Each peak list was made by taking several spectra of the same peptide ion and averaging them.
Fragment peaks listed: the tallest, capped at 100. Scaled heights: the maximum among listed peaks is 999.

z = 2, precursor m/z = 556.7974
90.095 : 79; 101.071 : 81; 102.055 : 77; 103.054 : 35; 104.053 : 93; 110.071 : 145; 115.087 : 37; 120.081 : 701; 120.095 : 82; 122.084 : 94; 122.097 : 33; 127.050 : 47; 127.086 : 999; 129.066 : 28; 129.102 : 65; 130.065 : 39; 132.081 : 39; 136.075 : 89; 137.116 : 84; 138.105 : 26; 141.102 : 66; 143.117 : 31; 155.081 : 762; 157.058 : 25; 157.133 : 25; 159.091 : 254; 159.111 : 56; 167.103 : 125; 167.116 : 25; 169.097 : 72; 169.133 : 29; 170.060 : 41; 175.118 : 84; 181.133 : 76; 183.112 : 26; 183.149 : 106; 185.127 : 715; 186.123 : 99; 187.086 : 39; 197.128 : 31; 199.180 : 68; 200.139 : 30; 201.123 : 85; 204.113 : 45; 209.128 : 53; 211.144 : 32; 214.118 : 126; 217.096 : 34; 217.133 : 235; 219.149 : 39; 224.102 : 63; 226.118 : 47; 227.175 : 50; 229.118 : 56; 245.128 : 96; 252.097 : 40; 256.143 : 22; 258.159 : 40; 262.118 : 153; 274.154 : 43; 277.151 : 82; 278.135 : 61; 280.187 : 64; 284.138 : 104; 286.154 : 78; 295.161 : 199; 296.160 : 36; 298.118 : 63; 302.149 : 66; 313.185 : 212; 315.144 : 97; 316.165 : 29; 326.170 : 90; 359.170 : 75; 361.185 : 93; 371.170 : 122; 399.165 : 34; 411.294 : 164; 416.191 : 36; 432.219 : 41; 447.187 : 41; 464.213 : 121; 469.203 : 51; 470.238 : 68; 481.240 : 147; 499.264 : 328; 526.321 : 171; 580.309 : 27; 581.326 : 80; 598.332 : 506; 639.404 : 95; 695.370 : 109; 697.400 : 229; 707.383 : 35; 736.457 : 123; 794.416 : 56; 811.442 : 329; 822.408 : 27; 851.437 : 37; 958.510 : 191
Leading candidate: GPFNVVWQR[Label:13C(6)15N(4)] (99%)
Modified residues: a heavy SILAC label on R9; Formula: C46[13C]6H75N11[15N]4O12; Calculated monoisotopic mass: 1111.5802 Da; Explained intensity: 59%; Bonds covered: 7 of 8; Protein match: Outer membrane protein assembly factor BamC (bamC, P0A903); Residues whose order the peaks leave open: G1-P2
Labelled peaks:
- 101.071: imm Q
- 120.081: imm F
- 127.086: a2
- 155.081: b2
- 159.091: imm W
- 167.116: y1-H2O
- 185.127: y1
- 186.123: internal-NV-CO
- 214.118: internal-NV
- 217.133: internal-PF-CO
- 245.128: internal-PF
- 258.159: internal-VW-CO
- 262.118: internal-FN
- 274.154: a3
- 284.138: b3-H2O
- 286.154: internal-VW
- 296.160: y2-NH3
- 302.149: b3
- 313.185: y2
- 315.144: internal-WQ
- 359.170: internal-PFN
- 361.185: internal-FNV
- 399.165: b4-NH3
- 416.191: b4
- 499.264: y3
- 598.332: y4
- 697.400: y5
- 794.416: y6-NH3
- 811.442: y6
- 958.510: y7

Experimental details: Source organism: Escherichia coli. The fragmentation method was HCD.